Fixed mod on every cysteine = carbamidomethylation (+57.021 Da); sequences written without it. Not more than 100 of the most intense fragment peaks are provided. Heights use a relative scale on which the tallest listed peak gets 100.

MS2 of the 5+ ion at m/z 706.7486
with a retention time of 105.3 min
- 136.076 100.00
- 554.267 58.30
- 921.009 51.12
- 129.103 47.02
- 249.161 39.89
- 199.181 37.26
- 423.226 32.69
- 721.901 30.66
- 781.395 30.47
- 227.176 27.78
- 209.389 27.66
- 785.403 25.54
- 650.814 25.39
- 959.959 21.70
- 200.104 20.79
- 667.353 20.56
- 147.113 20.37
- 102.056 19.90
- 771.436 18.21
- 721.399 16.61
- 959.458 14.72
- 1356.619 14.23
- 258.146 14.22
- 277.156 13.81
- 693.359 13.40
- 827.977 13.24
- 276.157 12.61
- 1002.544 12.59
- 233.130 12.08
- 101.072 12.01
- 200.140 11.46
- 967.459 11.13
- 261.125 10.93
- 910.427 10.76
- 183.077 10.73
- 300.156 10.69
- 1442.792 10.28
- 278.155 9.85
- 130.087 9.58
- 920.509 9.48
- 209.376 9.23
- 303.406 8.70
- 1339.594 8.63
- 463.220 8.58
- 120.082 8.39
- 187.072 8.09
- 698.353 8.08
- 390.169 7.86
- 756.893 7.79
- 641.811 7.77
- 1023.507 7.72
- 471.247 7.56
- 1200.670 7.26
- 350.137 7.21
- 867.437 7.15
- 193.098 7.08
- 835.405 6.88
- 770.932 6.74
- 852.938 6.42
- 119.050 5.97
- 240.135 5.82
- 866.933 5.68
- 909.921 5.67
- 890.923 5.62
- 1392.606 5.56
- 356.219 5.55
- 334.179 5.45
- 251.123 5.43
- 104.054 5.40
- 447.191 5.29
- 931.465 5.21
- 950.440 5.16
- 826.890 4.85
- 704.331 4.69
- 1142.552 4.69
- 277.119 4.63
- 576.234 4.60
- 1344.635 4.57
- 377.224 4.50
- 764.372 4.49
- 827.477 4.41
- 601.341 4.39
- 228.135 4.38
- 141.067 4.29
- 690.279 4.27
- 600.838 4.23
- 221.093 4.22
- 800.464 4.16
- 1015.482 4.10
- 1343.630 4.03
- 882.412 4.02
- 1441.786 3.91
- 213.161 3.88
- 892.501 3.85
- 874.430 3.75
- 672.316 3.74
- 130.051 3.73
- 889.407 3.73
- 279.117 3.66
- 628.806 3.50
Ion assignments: 101.072 immonium Q, 102.056 immonium E, 104.054 immonium M, 120.082 immonium F, 129.103 y1-H2O, 130.087 y1-NH3, 136.076 immonium Y, 147.113 y1, 187.072 EG internal, 193.098 GY-CO internal, 199.181 a2, 200.140 AK internal, 213.161 IV internal, 221.093 GY internal, 227.176 b2, 228.135 NL internal, 233.130 PY-CO internal, 251.123 MF-CO internal, 258.146 y2-H2O, 261.125 PY internal, 276.157 y2, 277.119 FE internal, 279.117 MF internal, 334.179 y5^2+, 350.137 YEG internal, 356.219 b3, 390.169 PYE internal, 423.226 y3, 447.191 PYEG internal, 471.247 b4, 554.267 y4, 576.234 PYEGE internal, 641.811 b11-H2O^2+, 650.814 b11^2+, 667.353 y5, 690.279 PYEGEN internal, 698.353 b12-H2O^2+, 756.893 b13^2+, 764.372 y6-NH3, 781.395 y6, 785.403 b14^2+, 826.890 y14-NH3^2+, 835.405 y14^2+, 866.933 b15^2+, 867.437 b15^2+ isotope, 890.923 y15-NH3^2+, 950.440 y8-NH3, 967.459 y8, 1023.507 b18^2+, 1142.552 b9, 1339.594 y11-NH3, 1356.619 y11
First choice: LLEDYKNEHGTIVGYQNAKPYEGENLMFEK
Assignment confidence: 0.99
Theoretical neutral mass: 3528.6871 Da | Explained intensity: 59% | Source protein: Glutamate dehydrogenase, mitochondrial (Gdh, P54385) | Protein positions: 338-367

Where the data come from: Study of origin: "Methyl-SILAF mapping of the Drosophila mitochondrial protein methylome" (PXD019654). Origin (species): Drosophila melanogaster. enzyme=trypsin. The spectra were recorded with HCD fragmentation.